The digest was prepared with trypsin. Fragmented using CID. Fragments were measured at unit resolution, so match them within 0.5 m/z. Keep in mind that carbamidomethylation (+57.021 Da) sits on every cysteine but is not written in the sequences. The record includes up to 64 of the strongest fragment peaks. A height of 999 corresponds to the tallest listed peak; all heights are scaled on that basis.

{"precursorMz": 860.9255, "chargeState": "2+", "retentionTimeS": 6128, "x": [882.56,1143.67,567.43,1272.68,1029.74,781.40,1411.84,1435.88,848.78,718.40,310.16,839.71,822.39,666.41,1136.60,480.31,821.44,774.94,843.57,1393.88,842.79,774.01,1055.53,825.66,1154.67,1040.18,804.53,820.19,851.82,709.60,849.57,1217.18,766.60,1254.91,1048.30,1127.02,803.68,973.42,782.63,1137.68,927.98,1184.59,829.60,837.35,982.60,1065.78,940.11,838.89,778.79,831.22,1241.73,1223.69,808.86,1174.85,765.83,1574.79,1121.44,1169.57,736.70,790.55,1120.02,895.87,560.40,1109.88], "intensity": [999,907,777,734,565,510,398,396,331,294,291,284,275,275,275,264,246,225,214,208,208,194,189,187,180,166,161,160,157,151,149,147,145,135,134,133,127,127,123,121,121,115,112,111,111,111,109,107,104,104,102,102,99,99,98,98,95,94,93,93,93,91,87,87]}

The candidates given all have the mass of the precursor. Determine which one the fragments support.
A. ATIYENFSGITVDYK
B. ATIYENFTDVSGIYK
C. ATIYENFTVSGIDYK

ATIYENFTDVSGIYK, option B.

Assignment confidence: confident, 99%
Assignments: 310.16 (y2); 480.31 (y4); 567.43 (y5); 666.41 (y6); 781.40 (y7); 882.56 (y8); 1029.74 (y9); 1143.67 (y10); 1272.68 (y11); 1435.88 (y12); 718.40 (y12^2+); 774.94 (y13^2+); 825.66 (y14^2+); 1055.53 (b9); 1154.67 (b10); 1241.73 (b11); 1411.84 (b13); 1574.79 (b14); 560.40 (b5-H2O); 821.44 (b7-H2O); 822.39 (b7-NH3); 1136.60 (b10-H2O); 1223.69 (b11-H2O); 1393.88 (b13-H2O); 851.82 (precursor-H2O^2+); 1137.68 (b10-H2O isotope)